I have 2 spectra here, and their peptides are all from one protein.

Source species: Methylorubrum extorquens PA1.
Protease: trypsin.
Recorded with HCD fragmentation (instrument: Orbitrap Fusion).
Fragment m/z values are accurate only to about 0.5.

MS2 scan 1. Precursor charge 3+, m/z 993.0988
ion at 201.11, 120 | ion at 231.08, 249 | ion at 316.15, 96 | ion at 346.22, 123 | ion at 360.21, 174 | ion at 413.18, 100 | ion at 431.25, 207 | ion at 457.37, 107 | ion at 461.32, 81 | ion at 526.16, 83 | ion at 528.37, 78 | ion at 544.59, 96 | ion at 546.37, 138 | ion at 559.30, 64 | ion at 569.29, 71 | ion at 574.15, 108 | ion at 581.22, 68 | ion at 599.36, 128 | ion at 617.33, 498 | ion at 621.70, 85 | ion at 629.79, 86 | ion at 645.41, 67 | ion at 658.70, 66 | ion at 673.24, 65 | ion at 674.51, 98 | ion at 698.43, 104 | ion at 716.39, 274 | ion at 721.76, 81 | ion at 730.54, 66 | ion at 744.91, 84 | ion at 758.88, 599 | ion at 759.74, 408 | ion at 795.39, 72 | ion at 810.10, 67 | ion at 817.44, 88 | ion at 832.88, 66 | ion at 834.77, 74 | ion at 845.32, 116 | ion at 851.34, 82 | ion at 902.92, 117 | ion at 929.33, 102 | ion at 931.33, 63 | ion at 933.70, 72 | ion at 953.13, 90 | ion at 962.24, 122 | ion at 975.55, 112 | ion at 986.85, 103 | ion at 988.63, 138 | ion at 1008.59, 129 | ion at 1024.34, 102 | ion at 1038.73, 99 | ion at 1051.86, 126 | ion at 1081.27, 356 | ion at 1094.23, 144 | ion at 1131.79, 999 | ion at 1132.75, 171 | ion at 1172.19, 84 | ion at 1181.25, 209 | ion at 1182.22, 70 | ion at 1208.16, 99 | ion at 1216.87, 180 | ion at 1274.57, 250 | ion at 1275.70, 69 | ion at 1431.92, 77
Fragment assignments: 346.22 y4, 461.32 y5, 674.51 y8, 845.32 y17^2, 953.13 y19^2, 988.63 y20^2, 1024.34 y21^2, 1081.27 y23^2, 1131.79 y24^2, 1181.25 y25^2, 1216.87 y26^2, 1274.57 y27^2, 231.08 b2, 360.21 b3, 431.25 b4, 546.37 b5, 617.33 b6, 817.44 b8, 931.33 b10, 645.41 b14^2, 1172.19 y25-H2O^2, 413.18 b4-H2O, 599.36 b6-H2O, 698.43 b7-H2O, 716.39 b7 or y15^2
Match: DDEADAVTGGAATDEKPSESNNEAAADKAAG, 99%

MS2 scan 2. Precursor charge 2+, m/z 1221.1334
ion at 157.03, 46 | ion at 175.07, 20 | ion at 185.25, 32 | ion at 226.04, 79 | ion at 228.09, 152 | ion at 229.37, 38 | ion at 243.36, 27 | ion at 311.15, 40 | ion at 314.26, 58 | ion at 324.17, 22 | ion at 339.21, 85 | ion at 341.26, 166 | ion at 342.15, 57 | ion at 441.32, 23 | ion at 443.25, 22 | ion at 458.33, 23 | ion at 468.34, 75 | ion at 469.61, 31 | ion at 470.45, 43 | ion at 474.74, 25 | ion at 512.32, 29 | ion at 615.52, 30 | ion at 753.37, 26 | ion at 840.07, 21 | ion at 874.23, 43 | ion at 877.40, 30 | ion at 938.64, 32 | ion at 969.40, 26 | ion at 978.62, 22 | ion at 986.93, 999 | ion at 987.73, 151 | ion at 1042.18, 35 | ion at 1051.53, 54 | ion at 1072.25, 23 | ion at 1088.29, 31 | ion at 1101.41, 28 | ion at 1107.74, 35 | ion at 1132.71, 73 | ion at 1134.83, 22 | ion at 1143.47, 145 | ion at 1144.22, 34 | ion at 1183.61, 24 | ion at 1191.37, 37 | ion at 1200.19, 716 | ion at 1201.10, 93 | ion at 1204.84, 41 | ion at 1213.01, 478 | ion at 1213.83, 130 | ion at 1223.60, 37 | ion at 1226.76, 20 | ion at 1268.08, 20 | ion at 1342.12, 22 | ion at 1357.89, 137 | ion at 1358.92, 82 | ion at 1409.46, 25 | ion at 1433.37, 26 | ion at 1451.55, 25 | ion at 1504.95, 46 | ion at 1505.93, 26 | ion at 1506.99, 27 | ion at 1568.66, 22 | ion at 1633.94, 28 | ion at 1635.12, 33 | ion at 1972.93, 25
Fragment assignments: 1132.71 y9, 1357.89 y11, 1504.95 y12, 1633.94 y13, 874.23 y14^2, 986.93 y16^2, 1107.74 y18^2, 1143.47 y19^2, 228.09 b2, 341.26 b3, 470.45 b4, 1042.18 y17-H2O^2, 1358.92 y11 isotope, 1505.93 y12 isotope, 1635.12 y13 isotope
Match: [+43.0058]-LALEPQIEFPKDEEQTIIER, 90%

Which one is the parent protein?
Trigger factor (tig, A9W5F4).

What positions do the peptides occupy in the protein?
LALEPQIEFPKDEEQTIIER (86-105), DDEADAVTGGAATDEKPSESNNEAAADKAAG (448-478).

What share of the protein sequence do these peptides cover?
Covered residues: 51/478 (11%).